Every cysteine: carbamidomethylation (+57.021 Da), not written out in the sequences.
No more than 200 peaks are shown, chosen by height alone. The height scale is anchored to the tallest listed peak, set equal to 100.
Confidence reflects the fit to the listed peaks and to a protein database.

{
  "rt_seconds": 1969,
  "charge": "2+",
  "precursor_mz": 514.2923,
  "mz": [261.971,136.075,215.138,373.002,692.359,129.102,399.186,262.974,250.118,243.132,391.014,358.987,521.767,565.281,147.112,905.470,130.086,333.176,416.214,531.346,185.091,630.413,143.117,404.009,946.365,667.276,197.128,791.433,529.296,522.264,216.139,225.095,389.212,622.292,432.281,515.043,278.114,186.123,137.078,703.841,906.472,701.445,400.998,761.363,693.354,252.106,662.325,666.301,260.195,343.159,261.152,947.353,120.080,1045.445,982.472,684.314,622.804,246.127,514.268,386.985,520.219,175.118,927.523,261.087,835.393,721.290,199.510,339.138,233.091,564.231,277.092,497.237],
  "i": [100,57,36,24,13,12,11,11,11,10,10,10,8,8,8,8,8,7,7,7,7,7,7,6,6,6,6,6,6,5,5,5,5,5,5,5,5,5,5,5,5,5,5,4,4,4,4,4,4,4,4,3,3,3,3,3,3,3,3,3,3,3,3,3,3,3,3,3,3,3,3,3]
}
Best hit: DPNAVVTALK
Confidence: probable, 90%
Other possibilities: nothing close
Molecular formula: C45H78N12O15
Precursor mass error: -0.9 ppm
Matched intensity: 11%
Protein match: Serine/threonine-protein kinase max-2 (max-2, G5EGQ3)
Observed mass: 1026.570 Da
Order not shown by the fragments: D1-N3, T7-A8
What each peak is:
- 129.102: y1-H2O
- 130.086: y1-NH3
- 147.112: y1
- 185.091: a2
- 260.195: y2
- 432.281: y4
- 497.237: b5
- 531.346: y5
- 630.413: y6
- 701.445: y7

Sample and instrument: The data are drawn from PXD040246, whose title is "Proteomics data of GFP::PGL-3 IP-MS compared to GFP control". Taxon: Caenorhabditis elegans. Digested with trypsin. Spectra were recorded on Orbitrap Exploris 480 using HCD fragmentation.